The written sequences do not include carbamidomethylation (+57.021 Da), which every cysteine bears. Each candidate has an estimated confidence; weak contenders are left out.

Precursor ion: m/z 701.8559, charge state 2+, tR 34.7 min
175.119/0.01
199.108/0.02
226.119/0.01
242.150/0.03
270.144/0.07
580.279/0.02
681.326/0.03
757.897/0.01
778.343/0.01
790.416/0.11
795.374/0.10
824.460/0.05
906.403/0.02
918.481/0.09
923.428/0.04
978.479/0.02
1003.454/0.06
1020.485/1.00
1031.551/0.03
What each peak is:
- 175.119: y1
- 580.279: y4
- 681.326: y5
- 795.374: y6
- 923.428: y7
- 1020.485: y8
- 199.108: b2
- 270.144: b3
- 778.343: y6-NH3
- 906.403: y7-NH3
- 1003.454: y8-NH3
- 242.150: a3
- 226.119: internal-PQ
Call: [Formyl]-LGAIPQNTNYQR (85%)
Monoisotopic mass: 1401.7001 Da
Precursor mass error: -2.0 ppm
Cleavages seen: 8 of 11
Observed mass: 1401.697 Da
Order not shown by the fragments: L1-G2, N9-Q11

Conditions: Sample species: Chlamydomonas reinhardtii. Sample details: material: cells, membrane-enriched pellet; treatment: UV-B; time: 16 h; medium: High Salt Medium. Protease: trypsin. Mass spectrometer: Q Exactive HF.